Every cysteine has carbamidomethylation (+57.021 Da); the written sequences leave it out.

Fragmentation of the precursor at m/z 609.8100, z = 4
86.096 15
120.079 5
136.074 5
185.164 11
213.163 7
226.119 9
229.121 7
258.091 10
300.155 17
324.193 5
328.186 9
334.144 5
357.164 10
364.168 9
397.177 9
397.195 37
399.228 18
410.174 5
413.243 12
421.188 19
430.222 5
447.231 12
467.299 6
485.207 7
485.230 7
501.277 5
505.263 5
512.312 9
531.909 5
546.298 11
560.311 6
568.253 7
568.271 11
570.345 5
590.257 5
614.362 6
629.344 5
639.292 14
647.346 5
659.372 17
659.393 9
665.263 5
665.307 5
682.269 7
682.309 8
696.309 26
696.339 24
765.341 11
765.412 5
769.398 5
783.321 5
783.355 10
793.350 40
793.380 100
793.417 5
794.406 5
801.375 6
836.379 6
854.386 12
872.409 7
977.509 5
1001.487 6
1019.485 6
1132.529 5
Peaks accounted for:
| m/z | ion |
|---|---|
| 364.17 | y3 +CGK |
| 421.19 | y4 +G |
| 568.25 | y5 +F |
| 639.29 | y6 +A |
| 696.31 | y7 +G |
| 793.38 | y8 +P |
| 1019.49 | y20(2+) |
| 213.16 | b2 +VL |
| 328.19 | b3 +D |
| 399.23 | b4 +A |
| 512.31 | b5 +L |
| 659.37 | b6 +F |
| 185.16 | a2 |
| 226.12 | int PGA |
| 300.16 | int LDA |
| 413.24 | int LDAL |
| 86.10 | imm. L/I |
| 120.08 | imm. F |
Best match: VLDALFPCVQGGTTAIPGAFGCGK (strong, 90%)
Formula: C108H170N28O32S2
Calculated mass: 2435.1977 Da
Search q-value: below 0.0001
Measured neutral mass: 2435.211 Da
Order not shown by the fragments: V1-L2, P7-I16, C22-K24

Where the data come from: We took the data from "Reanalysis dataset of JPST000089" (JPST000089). Sample: Homo sapiens. Peptides were identified with three search engines combined by a search-engine-independent score at 1% false discovery rate. Runs appear to be repeated analyses of one cell line without experimental groups. Sample details: strain: TIG-120; material: dermal fibroblast cells. Digestion: trypsin. Mass spectrometer used: TripleTOF 5600.